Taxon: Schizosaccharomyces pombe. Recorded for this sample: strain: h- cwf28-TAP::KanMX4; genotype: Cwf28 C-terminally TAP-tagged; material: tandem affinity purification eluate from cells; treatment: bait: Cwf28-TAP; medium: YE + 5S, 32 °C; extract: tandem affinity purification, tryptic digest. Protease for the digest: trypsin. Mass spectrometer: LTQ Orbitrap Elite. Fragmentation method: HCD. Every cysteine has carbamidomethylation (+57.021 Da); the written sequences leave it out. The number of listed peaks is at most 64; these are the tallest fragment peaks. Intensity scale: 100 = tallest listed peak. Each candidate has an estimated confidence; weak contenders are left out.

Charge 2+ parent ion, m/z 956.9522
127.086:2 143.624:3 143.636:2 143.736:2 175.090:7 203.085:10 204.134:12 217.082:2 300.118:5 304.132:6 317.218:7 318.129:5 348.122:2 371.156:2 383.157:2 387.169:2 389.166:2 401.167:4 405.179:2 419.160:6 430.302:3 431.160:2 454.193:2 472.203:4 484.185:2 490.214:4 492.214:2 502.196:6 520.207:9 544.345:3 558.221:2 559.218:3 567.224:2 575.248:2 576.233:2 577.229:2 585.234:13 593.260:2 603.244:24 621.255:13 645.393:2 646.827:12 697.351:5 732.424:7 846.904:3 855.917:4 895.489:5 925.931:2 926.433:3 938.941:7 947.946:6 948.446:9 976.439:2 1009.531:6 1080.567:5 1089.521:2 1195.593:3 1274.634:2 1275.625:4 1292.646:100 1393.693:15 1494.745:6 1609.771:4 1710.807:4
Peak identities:
y2 +GK: 204.13
y3 +L: 317.22
y4 +L: 430.30
y5 +N: 544.35
y6 +T: 645.39
y7 +S: 732.42
y8 +Y: 895.49
y9 +N: 1009.53
y10 +A: 1080.57
y11 +D: 1195.59
y12 +P: 1292.65
y12++: 646.83
y13 +T: 1393.69
y13++: 697.35
y14 +T: 1494.75
y15 +D: 1609.77
y16 +T: 1710.81
y16++: 855.92
b2 +AM: 203.09
b3 +T: 304.13
b4 +D: 419.16
b5 +T: 520.21
b6 +T: 621.26
y12-H2O: 1274.63
y12-NH3: 1275.63
y16-H2O++: 846.90
b5-H2O: 502.20
b6-H2O: 603.24
a2: 175.09
a5: 492.21
a6: 593.26
parent-H2O++: 947.95
parent-NH3++: 948.45
TD internal: 217.08
TDT-H2O internal: 300.12
TDT internal: 318.13
MTD internal: 348.12
Plausible peptides:
1) AMTDTTPDANYSTNLLGK (99%)
Modified residues: none; Theoretical neutral mass: 1911.8884 Da; Mass error: +0.8 ppm; Bonds covered: 15 of 17; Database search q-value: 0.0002; Organism: Schizosaccharomyces pombe; Neutral mass: 1911.890 Da; Order not fixed by the main ion series: A1-M2, G17-K18